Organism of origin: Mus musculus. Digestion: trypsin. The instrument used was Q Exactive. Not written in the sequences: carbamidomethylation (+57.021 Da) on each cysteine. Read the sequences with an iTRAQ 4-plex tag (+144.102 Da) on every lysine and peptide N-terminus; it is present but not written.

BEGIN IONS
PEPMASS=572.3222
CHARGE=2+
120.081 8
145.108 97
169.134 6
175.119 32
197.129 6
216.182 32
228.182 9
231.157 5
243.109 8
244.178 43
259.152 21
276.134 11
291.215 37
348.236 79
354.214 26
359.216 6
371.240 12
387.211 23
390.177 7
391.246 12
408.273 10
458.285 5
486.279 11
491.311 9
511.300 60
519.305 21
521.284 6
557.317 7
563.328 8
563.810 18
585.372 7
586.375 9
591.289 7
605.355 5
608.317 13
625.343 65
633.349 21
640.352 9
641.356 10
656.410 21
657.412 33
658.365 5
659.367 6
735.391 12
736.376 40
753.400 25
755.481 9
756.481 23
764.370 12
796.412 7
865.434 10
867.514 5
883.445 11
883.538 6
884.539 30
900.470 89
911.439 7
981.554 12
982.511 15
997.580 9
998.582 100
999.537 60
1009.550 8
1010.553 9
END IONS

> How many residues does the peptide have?
7 residues.

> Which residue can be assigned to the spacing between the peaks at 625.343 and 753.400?
Measured gap 128.057 versus residue mass 128.059: a match to glutamine (Q).

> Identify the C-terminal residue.
Lysine, written K.

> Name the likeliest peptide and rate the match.
VFQNYGK (high, 99%)

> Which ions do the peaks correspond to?
291.215 → y_1
348.236 → y_2
511.300 → y_3
625.343 → y_4
753.400 → y_5
900.470 → y_6
244.178 → b_1
391.246 → b_2
519.305 → b_3
633.349 → b_4
796.412 → b_5
608.317 → y_4-NH3
736.376 → y_5-NH3
883.445 → y_6-NH3
216.182 → a_1
491.311 → a_3
605.355 → a_4
563.810 → parent-NH3(2+)
243.109 → internal QN
276.134 → internal FQ
390.177 → internal FQN
120.081 → immonium F
145.108 → whole tag

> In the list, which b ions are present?
b1, b2, b3, b4 and b5.

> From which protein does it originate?
Annexin A1 (Anxa1, P10107), residues 236 to 242.